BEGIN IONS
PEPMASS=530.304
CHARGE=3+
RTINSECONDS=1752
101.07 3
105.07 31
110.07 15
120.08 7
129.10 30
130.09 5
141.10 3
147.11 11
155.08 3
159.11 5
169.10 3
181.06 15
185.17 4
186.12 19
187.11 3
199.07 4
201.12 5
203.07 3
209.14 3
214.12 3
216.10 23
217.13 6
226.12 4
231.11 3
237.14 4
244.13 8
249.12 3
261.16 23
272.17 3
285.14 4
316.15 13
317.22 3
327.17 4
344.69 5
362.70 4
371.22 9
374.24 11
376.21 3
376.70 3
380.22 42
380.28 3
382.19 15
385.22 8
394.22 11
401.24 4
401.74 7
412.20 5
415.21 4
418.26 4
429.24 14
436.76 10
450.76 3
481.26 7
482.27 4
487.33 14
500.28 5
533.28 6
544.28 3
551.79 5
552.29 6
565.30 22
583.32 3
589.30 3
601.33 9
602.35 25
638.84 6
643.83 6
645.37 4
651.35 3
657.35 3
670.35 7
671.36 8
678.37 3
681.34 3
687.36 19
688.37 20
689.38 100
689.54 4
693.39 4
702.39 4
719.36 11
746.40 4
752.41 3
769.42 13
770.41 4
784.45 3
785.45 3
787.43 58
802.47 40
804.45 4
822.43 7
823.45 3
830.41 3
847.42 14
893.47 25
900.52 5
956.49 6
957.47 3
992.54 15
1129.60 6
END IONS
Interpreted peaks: 147.11 y1 | 261.16 y2 | 374.24 y3 | 487.33 y4 | 602.35 y5 | 689.38 y6 | 802.47 y7 | 401.74 y7^2 | 702.39 y13^2 | 186.12 b2 | 500.28 b5 | 601.33 b6 | 688.37 b7 | 344.69 b7^2 | 787.43 b8 | 394.22 b8^2 | 900.52 b9 | 450.76 b9^2 | 551.79 b11^2 | 129.10 y1-H2O | 130.09 y1-NH3 | 244.13 y2-NH3 | 784.45 y7-H2O | 785.45 y7-NH3 | 693.39 y13-H2O^2 | 169.10 b2-NH3 | 482.27 b5-H2O | 583.32 b6-H2O | 670.35 b7-H2O | 769.42 b8-H2O | 770.41 b8-NH3 | 385.22 b8-H2O^2 | 159.11 int SV-CO | 187.11 int SV | 201.12 int IS | 203.07 int SD | 316.15 int ISD | 401.24 int TSVI | 429.24 int ISDL | 552.29 b11^2 isotope
Sequences that fit:
1) GKDKATSVISDLLNK | high
Mods: none; Intensity explained: 53%; Cleavages seen: 11 of 14; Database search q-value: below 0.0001; From protein: Putative outer membrane protein (Celly_1932, F0RD54)

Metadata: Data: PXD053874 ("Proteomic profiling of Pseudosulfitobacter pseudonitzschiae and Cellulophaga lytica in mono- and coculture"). The study covers Cellulophaga lytica and Pseudosulfitobacter pseudonitzschiae. Conditions of this sample: material: cells from agar colonies; medium: RMAR agar (1.2% agar). Protease used: trypsin. Mass spectrometer: Orbitrap Exploris 480. Fragmentation method: HCD.